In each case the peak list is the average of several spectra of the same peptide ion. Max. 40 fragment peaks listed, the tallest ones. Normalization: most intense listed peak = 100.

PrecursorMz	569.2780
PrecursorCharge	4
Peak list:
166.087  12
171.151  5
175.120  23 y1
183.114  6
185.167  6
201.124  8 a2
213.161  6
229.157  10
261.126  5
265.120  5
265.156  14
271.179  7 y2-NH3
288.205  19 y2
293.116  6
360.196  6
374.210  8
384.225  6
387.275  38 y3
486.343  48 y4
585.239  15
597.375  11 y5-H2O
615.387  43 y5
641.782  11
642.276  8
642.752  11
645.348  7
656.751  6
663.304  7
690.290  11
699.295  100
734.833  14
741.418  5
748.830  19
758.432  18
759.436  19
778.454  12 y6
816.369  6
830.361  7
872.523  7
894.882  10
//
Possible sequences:
1) LDLDTASTQLADDVYEVVLR plus a potassium ion in place of a proton (+37.956 Da), site not determined (very likely, 90%)

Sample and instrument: This sample is of Escherichia coli origin. How were the ions fragmented? By HCD.